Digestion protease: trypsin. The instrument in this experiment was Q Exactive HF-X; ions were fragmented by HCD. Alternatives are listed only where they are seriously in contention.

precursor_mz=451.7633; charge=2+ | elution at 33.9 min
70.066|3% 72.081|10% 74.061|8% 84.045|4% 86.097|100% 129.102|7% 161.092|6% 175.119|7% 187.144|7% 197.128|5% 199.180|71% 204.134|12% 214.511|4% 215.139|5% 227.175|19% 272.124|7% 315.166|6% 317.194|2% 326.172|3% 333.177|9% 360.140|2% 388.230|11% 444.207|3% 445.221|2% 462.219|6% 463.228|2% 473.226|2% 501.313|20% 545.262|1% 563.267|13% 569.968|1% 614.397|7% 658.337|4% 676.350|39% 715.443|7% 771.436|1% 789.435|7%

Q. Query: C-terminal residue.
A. Lysine [K].

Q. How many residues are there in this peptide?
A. The peptide has 8 residues.

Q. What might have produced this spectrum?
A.
1) IILTEEGK 98%

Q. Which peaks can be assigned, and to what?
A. 74.06 -> Imm-T; 84.05 -> Imm-E-H2O; 86.10 -> Imm-L/I; 129.10 -> y1-H2O; 187.14 -> int(LT-CO); 197.13 -> int(LT-H2O); 199.18 -> a2; 204.13 -> y2; 215.14 -> int(LT); 227.18 -> b2; 315.17 -> y3-H2O; 333.18 -> y3; 360.14 -> int(TEE); 444.21 -> y4-H2O; 462.22 -> y4; 473.23 -> int(LTEE); 545.26 -> y5-H2O; 563.27 -> y5; 658.34 -> y6-H2O; 676.35 -> y6; 789.44 -> y7

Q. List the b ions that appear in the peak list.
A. b2.

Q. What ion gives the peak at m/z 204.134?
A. Ion: y2. m/z: 204.134. Corresponds to the last 2 residues (GK), charge 1+.